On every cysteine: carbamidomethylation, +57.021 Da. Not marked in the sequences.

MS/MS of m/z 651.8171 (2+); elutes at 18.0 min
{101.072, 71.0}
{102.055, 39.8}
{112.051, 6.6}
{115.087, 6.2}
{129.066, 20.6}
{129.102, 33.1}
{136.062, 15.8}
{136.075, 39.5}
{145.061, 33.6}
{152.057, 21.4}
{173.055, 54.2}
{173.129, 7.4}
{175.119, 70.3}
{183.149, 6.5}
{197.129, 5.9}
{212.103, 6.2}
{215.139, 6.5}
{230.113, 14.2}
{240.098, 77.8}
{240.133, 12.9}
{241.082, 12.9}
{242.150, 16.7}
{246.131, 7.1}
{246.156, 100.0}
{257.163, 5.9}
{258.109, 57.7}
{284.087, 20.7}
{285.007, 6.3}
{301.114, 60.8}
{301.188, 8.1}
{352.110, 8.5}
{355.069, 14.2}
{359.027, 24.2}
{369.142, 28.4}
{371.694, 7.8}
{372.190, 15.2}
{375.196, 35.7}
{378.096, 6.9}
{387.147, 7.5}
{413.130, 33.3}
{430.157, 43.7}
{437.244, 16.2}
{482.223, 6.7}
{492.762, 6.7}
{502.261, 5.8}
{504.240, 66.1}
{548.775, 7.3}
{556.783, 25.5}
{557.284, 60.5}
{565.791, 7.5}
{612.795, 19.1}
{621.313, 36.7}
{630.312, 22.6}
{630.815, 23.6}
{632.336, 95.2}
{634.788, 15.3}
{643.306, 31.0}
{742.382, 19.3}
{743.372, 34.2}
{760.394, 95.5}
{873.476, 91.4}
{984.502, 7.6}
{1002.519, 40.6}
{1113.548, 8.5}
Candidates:
1) (+43.01)-EQELQKEEAR	high, 99%
Modified residues: carbamylation on the N-terminus
Formula: C52H87N17O22
Error: -1.2 ppm
Explained intensity: 75%
Taxon: Homo sapiens
Measured neutral mass: 1301.620 Da
Order not fixed by the main ion series: none
Labelled peaks:
{101.072, 71.0} (immonium Q)
{102.055, 39.8} (immonium E)
{112.051, 6.6} (n/a)
{115.087, 6.2} (n/a)
{129.066, 20.6} (n/a)
{129.102, 33.1} (n/a)
{136.062, 15.8} (n/a)
{136.075, 39.5} (n/a)
{145.061, 33.6} (a1)
{152.057, 21.4} (n/a)
{173.055, 54.2} (b1)
{173.129, 7.4} (n/a)
{175.119, 70.3} (y1)
{183.149, 6.5} (n/a)
{197.129, 5.9} (n/a)
{212.103, 6.2} (n/a)
{215.139, 6.5} (n/a)
{230.113, 14.2} (internal-QE-CO)
{240.098, 77.8} (internal-QE-H2O)
{240.133, 12.9} (n/a)
{241.082, 12.9} (n/a)
{242.150, 16.7} (internal-LQ)
{246.131, 7.1} (n/a)
{246.156, 100.0} (y2)
{257.163, 5.9} (n/a)
{258.109, 57.7} (internal-QE)
{284.087, 20.7} (b2-NH3)
{285.007, 6.3} (n/a)
{301.114, 60.8} (b2)
{301.188, 8.1} (n/a)
{352.110, 8.5} (n/a)
{355.069, 14.2} (n/a)
{359.027, 24.2} (n/a)
{369.142, 28.4} (n/a)
{371.694, 7.8} (y6-H2O++)
{372.190, 15.2} (y6-NH3++)
{375.196, 35.7} (y3)
{378.096, 6.9} (n/a)
{387.147, 7.5} (n/a)
{413.130, 33.3} (b3-NH3)
{430.157, 43.7} (b3)
{437.244, 16.2} (y7++)
{482.223, 6.7} (n/a)
{492.762, 6.7} (y8-H2O++)
{502.261, 5.8} (n/a)
{504.240, 66.1} (y4)
{548.775, 7.3} (n/a)
{556.783, 25.5} (y9-H2O++)
{557.284, 60.5} (y9-NH3++)
{565.791, 7.5} (y9++)
{612.795, 19.1} (n/a)
{621.313, 36.7} (n/a)
{630.312, 22.6} (n/a)
{630.815, 23.6} (n/a)
{632.336, 95.2} (y5)
{634.788, 15.3} (n/a)
{643.306, 31.0} (prec-NH3++)
{742.382, 19.3} (y6-H2O)
{743.372, 34.2} (y6-NH3)
{760.394, 95.5} (y6)
{873.476, 91.4} (y7)
{984.502, 7.6} (y8-H2O)
{1002.519, 40.6} (y8)
{1113.548, 8.5} (y9-NH3)

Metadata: In terms of species, the sample is from Homo sapiens. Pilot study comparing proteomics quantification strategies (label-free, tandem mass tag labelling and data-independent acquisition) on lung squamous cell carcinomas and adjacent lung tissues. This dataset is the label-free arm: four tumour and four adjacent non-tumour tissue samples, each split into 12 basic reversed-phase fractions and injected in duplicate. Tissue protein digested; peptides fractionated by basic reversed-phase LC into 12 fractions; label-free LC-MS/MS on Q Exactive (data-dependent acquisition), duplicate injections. Conditions of this sample: material: lung tissue; clinical group: adjacent non-tumor lung; method: label-free LC-MS/MS, Q Exactive, basic reversed-phase fractionation; fraction: bRPLC fraction 05. Enzyme used for proteolysis: trypsin. Ion dissociation was performed by HCD.